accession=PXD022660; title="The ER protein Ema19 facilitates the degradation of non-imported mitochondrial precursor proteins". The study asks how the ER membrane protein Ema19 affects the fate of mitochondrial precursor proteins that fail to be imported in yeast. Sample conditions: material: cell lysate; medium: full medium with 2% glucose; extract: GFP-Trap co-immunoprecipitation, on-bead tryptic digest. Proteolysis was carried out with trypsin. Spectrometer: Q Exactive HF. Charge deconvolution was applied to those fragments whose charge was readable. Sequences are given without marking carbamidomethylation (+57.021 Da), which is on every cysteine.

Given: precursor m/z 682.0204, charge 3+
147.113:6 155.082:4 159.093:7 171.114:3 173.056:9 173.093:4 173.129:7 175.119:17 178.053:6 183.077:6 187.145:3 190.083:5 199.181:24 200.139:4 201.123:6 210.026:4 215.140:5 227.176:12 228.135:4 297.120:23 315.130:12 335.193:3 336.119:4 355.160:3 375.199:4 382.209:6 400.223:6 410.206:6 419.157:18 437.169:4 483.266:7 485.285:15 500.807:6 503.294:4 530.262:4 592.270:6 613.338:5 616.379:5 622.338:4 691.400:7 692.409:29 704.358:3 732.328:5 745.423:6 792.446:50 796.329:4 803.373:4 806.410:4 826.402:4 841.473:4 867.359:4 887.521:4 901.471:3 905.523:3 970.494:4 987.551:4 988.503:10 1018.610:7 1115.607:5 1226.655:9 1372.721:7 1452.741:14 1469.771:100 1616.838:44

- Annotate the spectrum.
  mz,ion
175.12,y(1) +R
375.20,y(3) +AE
503.29,y(4) +K
616.38,y(5) +I
745.42,y(6) +E
987.55,y(8) +NK
1115.61,y(9) +Q
622.34,y(10)^2+ +Q
1372.72,y(11) +E
1469.77,y(12) +P
1616.84,y(13) +F
315.13,b(3) +EAN
485.29,y(4)-H2O
1226.66,y(10)-NH3
613.34,y(10)-H2O^2+
1452.74,y(12)-NH3
183.08,b(2)-H2O
297.12,b(3)-H2O
410.21,b(4)-H2O
173.09,a(2)
200.14,KA internal
228.14,NL internal
355.16,PEQ internal

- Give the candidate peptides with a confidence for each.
  EANLFPEQQNKEIKAER
How sure: firm, 99%

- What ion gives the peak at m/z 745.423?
  That peak, m/z 745.423, is y(6): the last 6 residues (EIKAER), charge 1+.

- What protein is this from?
  Large ribosomal subunit protein eL6A (RPL6A, Q02326, Saccharomyces cerevisiae), residues 118 to 134.

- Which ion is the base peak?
  The peak at m/z 1469.771 is y(12): the last 12 residues (PEQQNKEIKAER), charge 1+.